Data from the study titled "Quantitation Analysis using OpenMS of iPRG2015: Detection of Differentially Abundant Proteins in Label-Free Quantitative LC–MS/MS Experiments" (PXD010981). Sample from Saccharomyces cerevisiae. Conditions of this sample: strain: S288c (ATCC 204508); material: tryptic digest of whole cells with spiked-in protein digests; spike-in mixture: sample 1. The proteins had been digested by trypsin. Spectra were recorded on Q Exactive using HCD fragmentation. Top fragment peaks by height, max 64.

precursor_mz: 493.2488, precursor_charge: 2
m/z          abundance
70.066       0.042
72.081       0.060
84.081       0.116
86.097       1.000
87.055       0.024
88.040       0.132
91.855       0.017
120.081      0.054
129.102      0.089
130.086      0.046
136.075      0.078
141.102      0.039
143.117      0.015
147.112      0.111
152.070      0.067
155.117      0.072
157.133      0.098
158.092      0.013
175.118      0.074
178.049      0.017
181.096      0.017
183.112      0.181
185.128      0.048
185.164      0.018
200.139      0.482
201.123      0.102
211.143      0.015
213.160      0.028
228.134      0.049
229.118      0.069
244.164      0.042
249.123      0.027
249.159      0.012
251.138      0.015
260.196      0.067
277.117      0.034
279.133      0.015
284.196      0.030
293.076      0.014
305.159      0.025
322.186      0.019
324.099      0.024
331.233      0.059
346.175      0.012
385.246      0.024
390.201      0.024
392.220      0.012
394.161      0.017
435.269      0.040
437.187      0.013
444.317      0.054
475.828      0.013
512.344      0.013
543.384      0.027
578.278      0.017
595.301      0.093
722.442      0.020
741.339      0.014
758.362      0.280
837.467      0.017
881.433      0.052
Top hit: NIYC[Carbamidomethyl]LFR
Probability: 99%
Mods: carbamidomethylation on C4; Theoretical neutral mass: 984.4851 Da; Cleavages seen: 5 of 6; Source protein: Nuclear polyadenylated RNA-binding protein NAB2 (NAB2, P32505); Residues: 466-472; Neutral mass: 984.483 Da
Peak labels: 86.097 [imm. L/I], 200.139 [a2], 758.362 [y5], 595.301 [y4], 136.075 [imm. Y], 175.118 [y1], 120.081 [imm. F], 228.134 [b2], 435.269 [y3], 305.159 [y2-NH3], 87.055 [a1], 324.099 [internal YC[Carbamidomethyl]], 322.186 [y2], 578.278 [y4-NH3], 741.339 [y5-NH3], 158.092 [y1-NH3], 437.187 [internal IYC[Carbamidomethyl]]